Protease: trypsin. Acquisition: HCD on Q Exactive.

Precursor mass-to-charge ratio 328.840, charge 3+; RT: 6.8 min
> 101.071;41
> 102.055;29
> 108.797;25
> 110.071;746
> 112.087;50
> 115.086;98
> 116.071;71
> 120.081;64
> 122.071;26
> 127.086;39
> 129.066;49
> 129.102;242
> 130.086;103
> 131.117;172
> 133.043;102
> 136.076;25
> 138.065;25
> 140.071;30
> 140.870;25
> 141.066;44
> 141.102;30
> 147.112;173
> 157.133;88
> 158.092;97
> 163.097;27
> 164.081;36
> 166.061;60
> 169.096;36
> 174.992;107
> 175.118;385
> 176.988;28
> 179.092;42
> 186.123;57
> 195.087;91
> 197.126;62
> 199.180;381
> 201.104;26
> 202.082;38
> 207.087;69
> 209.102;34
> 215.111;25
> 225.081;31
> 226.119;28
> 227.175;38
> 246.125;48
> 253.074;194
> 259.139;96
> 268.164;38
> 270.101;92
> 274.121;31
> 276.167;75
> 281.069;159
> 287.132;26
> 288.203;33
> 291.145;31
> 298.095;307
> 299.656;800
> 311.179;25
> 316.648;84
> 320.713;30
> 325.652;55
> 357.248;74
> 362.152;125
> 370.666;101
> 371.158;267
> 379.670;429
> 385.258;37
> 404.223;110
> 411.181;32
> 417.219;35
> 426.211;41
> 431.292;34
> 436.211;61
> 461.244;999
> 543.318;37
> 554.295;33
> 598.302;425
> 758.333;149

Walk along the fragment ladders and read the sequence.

Charge 3+ and m/z 328.840 put the neutral mass of the precursor at 983.498 Da.

y series read C-terminus first; origin at water plus a proton (19.018):
y1 175.118: +156.100 = R
y2 276.167: +101.049 = T
y3 404.223: +128.056 = Q
y4 461.244: +57.021 = G
y5 598.302: +137.058 = H
y6 758.333: +160.031 = C(+57.02)
End of the y ladder to MH+: 226.17 = a mass that would fit L/I + L/I

Together the steps give [gap 226.17]C(cam)HGQTR, with each open stretch written as its mass.

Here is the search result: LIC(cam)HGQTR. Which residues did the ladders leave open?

226.17: LI, 226.168 by calculation
Calculated mass 983.497 Da; observed 983.498 Da.

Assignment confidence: almost certain
Matched peaks:
mz,ion
461.244,y4
299.656,y5++
110.071,H immonium
379.670,y6++
598.302,y5
175.118,y1
199.180,a2
298.095,int(C(cam)H)
371.158,y6-NH3++
758.333,y6
404.223,y3
133.043,C(cam) immonium
370.666,y6-H2O++
158.092,y1-NH3
259.139,y2-NH3
270.101,int(C(cam)H-CO)
195.087,int(HG)
276.167,y2
436.211,y7++
112.087,R-NH3 immonium
246.125,int(IC(cam)-CO)
101.071,Q immonium
227.175,b2
411.181,int(IC(cam)H)
291.145,b5++
274.121,int(IC(cam))
287.132,int(GQT)